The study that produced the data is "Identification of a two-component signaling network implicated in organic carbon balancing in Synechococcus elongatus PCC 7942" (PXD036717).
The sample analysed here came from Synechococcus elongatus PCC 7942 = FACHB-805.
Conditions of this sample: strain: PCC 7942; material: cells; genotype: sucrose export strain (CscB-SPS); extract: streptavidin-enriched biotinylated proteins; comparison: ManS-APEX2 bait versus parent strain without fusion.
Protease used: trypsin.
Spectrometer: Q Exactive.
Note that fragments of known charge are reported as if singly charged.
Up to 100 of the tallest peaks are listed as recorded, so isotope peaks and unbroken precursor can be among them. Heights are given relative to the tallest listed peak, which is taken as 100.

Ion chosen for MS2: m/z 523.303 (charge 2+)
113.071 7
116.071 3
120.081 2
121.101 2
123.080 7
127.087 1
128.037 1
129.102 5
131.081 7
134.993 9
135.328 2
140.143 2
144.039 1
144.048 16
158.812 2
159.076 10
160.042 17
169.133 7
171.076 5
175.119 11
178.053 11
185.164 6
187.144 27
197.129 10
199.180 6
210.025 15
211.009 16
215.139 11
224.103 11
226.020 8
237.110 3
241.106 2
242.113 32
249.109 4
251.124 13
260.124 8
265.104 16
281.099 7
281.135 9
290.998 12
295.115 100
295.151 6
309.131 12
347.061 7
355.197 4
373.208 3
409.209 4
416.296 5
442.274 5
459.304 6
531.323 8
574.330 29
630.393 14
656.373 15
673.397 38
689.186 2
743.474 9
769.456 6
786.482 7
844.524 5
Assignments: 175.119 (y(1)); 459.304 (y(3)); 574.330 (y(4)); 673.397 (y(5)); 786.482 (y(6)); 159.076 (b(2)); 260.124 (b(3)); 373.208 (b(4)); 442.274 (y(3)-NH3); 656.373 (y(5)-NH3); 769.456 (y(6)-NH3); 242.113 (b(3)-H2O); 355.197 (b(4)-H2O); 131.081 (a(2))
Interpretation: ASTLVDK[+43.0058]LR, 0.90
Mods: carbamylation on K7; Theoretical neutral mass: 1044.5928 Da; Intensity explained: 29%; Bond coverage: 6 of 8; Source protein: phosphoglucomutase (alpha-D-glucose-1,6-bisphosphate-dependent) (Synpcc7942_0156, Q31RY1); Measured neutral mass: 1044.591 Da; Residues whose order the peaks leave open: A1-S2, K7-L8